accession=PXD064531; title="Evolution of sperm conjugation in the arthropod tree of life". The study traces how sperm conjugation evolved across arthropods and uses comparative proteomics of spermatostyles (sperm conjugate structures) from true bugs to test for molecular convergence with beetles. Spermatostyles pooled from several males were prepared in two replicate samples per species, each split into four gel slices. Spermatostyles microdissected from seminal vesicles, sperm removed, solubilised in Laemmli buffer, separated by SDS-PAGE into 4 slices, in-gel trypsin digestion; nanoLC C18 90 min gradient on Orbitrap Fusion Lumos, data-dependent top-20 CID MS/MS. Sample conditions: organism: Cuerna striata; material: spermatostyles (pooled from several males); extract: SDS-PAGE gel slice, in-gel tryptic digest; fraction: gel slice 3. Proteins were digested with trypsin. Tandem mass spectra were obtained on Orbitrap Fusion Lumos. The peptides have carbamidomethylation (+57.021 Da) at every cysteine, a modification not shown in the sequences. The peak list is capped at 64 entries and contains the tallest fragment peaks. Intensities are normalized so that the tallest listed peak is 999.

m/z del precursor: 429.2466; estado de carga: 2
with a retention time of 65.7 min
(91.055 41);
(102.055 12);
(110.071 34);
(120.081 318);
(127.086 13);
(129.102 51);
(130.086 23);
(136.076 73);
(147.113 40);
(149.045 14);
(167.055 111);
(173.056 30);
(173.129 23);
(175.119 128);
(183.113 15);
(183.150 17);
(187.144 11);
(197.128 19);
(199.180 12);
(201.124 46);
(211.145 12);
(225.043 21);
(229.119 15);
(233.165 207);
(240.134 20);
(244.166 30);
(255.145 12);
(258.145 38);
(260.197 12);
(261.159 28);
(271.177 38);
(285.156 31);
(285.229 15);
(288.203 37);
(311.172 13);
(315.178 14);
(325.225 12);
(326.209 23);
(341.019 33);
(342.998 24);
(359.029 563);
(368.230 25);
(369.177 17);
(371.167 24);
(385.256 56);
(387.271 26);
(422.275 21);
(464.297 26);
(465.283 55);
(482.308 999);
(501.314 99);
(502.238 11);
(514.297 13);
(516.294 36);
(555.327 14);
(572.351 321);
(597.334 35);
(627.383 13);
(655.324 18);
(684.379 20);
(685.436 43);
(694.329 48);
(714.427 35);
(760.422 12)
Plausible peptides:
* FLDPPLR 99%
Bond coverage: 5 of 6
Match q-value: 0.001
Order not shown by the fragments: F1-L2
Explained peaks:
482.31 y4
120.08 F immonium
233.17 a2
175.12 y1
385.26 y3
465.28 y4-NH3
201.12 int(LD-CO)
271.18 y2-NH3
288.20 y2
597.33 y5
261.16 b2
464.30 y4-H2O
368.23 y3-NH3
183.15 int(PL-CO)
229.12 int(LD)
211.15 int(PL)